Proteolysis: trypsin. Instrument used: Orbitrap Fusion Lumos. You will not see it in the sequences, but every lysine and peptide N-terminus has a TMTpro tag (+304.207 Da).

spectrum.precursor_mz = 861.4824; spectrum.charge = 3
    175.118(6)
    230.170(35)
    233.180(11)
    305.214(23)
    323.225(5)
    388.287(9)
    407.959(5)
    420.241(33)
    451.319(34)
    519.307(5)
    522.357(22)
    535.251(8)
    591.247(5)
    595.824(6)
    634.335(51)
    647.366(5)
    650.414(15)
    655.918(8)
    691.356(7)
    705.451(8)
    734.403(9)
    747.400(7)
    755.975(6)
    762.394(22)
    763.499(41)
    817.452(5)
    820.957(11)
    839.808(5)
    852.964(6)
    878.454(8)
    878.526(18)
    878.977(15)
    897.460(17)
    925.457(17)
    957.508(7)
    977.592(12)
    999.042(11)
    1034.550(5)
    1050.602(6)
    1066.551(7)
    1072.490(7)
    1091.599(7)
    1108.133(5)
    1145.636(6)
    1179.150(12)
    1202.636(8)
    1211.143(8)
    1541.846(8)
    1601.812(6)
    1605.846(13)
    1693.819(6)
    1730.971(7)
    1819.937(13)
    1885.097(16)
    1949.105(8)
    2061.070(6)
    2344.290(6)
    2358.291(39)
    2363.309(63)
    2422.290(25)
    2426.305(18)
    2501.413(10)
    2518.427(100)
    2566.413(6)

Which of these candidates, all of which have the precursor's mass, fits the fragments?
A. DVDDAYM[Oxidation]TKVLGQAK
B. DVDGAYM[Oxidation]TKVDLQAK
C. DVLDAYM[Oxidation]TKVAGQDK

It is B, DVDGAYM[Oxidation]TKVDLQAK. For the b and y ions, the match counts are 9 for A, 20 for B and 4 for C.

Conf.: 99%
Marked peaks:
- intact tag, 305.214
- b1, 420.241
- y1, 451.319
- b2, 519.307
- y2, 522.357
- b3, 634.335
- y3, 650.414
- b4, 691.356
- y7++, 705.451
- a5, 734.403
- y8++, 755.975
- b5, 762.394
- y4, 763.499
- b10++, 852.964
- y5, 878.526
- a6, 897.460
- b6, 925.457
- y6, 977.592
- b7, 1072.490
- b9-CH4SO, 1541.846
- b9, 1605.846
- b11, 1819.937
- y12-CH4SO, 1885.097
- y12, 1949.105
- b13, 2061.070